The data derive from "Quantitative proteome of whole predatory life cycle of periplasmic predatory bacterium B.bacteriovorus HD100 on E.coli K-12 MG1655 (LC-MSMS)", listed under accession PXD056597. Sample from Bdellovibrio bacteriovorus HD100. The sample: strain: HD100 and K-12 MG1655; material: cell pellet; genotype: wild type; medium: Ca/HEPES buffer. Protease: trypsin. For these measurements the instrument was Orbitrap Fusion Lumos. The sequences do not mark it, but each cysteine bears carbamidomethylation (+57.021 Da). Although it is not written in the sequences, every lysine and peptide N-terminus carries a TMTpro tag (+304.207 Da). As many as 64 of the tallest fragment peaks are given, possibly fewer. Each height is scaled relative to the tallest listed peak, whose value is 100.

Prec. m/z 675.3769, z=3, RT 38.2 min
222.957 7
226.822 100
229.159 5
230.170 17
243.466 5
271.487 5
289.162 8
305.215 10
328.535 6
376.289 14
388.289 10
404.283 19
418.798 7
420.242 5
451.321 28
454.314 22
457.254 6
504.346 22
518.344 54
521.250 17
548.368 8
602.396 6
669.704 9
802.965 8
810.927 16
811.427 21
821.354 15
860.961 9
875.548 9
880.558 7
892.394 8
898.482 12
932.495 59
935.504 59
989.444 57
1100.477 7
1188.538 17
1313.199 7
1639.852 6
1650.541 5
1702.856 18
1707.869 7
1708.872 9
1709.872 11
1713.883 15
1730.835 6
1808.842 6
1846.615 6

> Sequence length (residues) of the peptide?
Residue count: 13.

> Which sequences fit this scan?
VKAQPAGNETMNR
Estimated probability: 99%
Competing matches: none in contention

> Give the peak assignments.
m/z 289.16: y2+
m/z 305.22: whole tag
m/z 376.29: a1+
m/z 404.28: b1+
m/z 418.80: b2++
m/z 454.31: b3++
m/z 518.34: b4++
m/z 521.25: y4+
m/z 669.70: precursor-NH3+++
m/z 802.97: b10++
m/z 810.93: y12++
m/z 811.43: y12++ isotope
m/z 821.35: y7+
m/z 892.39: y8+
m/z 989.44: y9+
m/z 1100.48: y10-NH3+
m/z 1188.54: y11+

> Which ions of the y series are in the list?
y2, y4, y7, y8, y9, y11 and y12.

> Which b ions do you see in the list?
b1, b2, b3, b4 and b10.

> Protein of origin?
Putative K(+)-stimulated pyrophosphate-energized sodium pump (ppa, Q6MMC1), residues 28 to 40.

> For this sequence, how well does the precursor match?
From the calculated m/z, 675.3783, an error of -2.0 ppm follows.